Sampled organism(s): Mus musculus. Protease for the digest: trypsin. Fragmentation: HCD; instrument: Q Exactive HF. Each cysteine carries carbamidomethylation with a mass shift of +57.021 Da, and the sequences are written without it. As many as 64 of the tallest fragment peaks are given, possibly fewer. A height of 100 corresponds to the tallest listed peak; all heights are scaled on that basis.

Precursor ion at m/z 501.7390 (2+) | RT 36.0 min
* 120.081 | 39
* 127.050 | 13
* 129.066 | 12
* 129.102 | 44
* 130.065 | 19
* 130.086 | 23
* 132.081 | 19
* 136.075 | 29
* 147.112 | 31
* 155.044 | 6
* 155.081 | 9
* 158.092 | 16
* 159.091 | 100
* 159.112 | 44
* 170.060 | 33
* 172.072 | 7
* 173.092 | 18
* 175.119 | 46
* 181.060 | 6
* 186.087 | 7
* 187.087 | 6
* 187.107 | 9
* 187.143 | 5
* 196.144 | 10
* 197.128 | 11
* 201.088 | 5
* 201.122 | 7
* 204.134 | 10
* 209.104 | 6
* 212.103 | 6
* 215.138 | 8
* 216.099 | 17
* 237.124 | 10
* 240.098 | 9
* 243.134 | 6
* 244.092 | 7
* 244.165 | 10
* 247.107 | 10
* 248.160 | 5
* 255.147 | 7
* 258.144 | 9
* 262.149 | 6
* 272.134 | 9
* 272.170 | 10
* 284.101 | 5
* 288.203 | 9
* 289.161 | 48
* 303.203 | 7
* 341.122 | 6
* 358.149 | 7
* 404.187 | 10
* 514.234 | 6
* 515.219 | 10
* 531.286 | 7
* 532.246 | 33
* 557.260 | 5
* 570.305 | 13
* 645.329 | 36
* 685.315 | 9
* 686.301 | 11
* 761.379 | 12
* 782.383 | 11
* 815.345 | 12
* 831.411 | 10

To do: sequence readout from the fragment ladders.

The neutral mass of the precursor (m/z 501.7390, 2+) is 1001.463 Da.

Starting from water plus a proton (19.018), the y series reads from the C-terminus:
y1 175.119: +156.101 = R
y2 289.161: +114.042 = N
y3 404.187: +115.026 = D
y4 532.246: +128.059 = Q
y5 645.329: +113.083 = L/I
y6 831.411: +186.082 = W
Beyond the last y ion, up to the whole peptide (MH+): 171.06 = a gap that fits G + N (order open)

b series, N-terminal end first, starting from the mass of a proton (1.007):
b2 172.072: +171.065 = a gap that fits G + N (order open)
b3 358.149: +186.077 = W

Reading, N- to C-terminus: [171.065 Da]WLQDNR (unresolved stretches are given as masses). Mass does not tell L from I, so L stands for either.

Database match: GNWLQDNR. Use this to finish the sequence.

Gap 171.065 -> GN (171.064)
Its calculated mass is 1001.468 Da, and the precursor gives 1001.463.

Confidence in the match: 99%
Assigned peaks: 155.044 is b2-17 | 158.092 is y1-17 | 159.091 is imm W | 172.072 is b2 | 175.119 is y1 | 272.134 is y2-17 | 289.161 is y2 | 341.122 is b3-17 | 358.149 is b3 | 404.187 is y3 | 514.234 is y4-18 | 515.219 is y4-17 | 532.246 is y4 | 645.329 is y5 | 831.411 is y6